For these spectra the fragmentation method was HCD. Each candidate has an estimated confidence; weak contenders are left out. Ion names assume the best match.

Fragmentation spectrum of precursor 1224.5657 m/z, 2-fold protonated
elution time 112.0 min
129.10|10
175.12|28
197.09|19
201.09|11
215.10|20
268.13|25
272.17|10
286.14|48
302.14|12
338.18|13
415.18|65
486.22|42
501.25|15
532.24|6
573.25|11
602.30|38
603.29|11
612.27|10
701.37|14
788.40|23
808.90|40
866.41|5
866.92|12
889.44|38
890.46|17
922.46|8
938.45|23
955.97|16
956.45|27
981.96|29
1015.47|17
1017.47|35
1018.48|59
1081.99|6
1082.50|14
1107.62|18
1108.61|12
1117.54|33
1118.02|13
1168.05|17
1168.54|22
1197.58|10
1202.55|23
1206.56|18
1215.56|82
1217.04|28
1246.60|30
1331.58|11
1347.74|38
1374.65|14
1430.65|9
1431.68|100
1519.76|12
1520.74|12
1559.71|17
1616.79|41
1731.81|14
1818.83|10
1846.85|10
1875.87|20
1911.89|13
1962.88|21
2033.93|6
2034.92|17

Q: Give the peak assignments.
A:
175.12 → y1 +R
338.18 → y2 +Y
501.25 → y3 +Y
602.30 → y4 +T
701.37 → y5 +V
788.40 → y6 +S
889.44 → y7 +T
1018.48 → y8 +E
1117.54 → y9 +V
1246.60 → y10 +E
1374.65 → y11 +Q
1431.68 → y12 +G
1616.79 → y14 +GK
808.90 → y14^2
1731.81 → y15 +D
866.41 → y15^2
1818.83 → y16 +S
1875.87 → y17 +G
938.45 → y17^2
1962.88 → y18 +S
981.96 → y18^2
2033.93 → y19 +A
1017.47 → y19^2
1081.99 → y20^2 +E
1168.05 → y22^2 +TA
215.10 → b2 +(ac)-AT
286.14 → b3 +A
415.18 → b4 +E
486.22 → b5 +A
573.25 → b6 +S
1202.55 → b13
1331.58 → b14 +E
1430.65 → b15 +V
1846.85 → b19
197.09 → b2-H2O
268.13 → b3-H2O
612.27 → b7-H2O
1215.56 → precursor-H2O^2
201.09 → internal-AE
302.14 → internal-TAE
1082.50 → y20^2 isotope

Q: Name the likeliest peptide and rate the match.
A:
1. (ac)-ATAEASGSDGKGQEVETSVTYYR (confidence 99%)